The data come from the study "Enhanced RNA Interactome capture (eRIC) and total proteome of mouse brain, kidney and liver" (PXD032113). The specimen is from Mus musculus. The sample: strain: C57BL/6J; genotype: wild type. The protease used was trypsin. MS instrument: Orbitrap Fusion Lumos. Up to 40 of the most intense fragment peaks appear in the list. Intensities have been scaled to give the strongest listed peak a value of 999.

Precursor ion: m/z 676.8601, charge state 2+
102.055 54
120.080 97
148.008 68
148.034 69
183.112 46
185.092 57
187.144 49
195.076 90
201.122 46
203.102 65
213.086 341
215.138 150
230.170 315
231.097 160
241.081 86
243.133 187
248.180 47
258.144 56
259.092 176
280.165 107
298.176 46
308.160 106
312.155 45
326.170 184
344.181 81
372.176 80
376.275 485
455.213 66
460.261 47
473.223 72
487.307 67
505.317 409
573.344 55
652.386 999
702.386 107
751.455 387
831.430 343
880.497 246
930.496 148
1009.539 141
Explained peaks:
376.275	y1+ +K(tmt)
505.317	y2+ +E
652.386	y3+ +F
751.455	y4+ +V
880.497	y5+ +E
1009.539	y6+ +E
231.097	b2+ +ET
344.181	b3+ +L
473.223	b4+ +E
487.307	y2-H2O+
213.086	b2-H2O+
326.170	b3-H2O+
455.213	b4-H2O+
102.055	a1+
203.102	a2+
187.144	int(TL-CO)
215.138	int(TL)
241.081	int(EE-H2O)
243.133	int(LE)
259.092	int(EE)
372.176	int(LEE)
120.080	F immonium
230.170	intact tag
Interpretation: ETLEEVFEK(tmt), secure
Mods: a TMT 6/10/11-plex tag on K9 | Calculated mass: 1351.7074 Da | Precursor error: -1.3 ppm | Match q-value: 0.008 | Observed mass: 1351.706 Da